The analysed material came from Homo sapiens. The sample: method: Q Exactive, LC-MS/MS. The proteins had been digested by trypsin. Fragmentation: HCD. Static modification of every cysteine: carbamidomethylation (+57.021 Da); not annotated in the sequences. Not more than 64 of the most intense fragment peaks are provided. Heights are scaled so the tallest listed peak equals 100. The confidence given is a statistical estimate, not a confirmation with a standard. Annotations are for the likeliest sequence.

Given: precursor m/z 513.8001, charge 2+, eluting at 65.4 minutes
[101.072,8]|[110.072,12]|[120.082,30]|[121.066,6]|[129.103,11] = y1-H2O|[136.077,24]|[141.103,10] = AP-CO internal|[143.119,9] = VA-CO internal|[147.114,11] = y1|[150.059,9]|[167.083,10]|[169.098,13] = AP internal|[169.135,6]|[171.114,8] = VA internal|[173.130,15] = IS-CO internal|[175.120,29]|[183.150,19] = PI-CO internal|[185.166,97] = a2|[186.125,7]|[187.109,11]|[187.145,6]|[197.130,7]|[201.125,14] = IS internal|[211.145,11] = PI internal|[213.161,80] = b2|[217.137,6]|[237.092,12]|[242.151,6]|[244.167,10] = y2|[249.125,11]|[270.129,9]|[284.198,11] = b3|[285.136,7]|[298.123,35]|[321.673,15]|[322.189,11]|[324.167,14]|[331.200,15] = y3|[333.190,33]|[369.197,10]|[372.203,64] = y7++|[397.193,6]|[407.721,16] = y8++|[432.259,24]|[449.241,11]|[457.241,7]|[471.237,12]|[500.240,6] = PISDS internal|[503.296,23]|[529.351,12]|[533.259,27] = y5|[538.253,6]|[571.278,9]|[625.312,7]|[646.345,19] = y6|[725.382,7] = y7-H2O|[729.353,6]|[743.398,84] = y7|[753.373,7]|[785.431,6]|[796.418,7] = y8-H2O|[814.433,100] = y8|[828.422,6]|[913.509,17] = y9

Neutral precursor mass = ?
The m/z less the proton mass (1.00728), all multiplied by 2, is 1025.586 Da.

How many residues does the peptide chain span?
Its length is 10 residues.

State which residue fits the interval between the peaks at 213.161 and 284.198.
The gap is 71.037, which matches alanine (A), residue mass 71.037.

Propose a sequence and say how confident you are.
{"IVAPISDSPK": 0.99}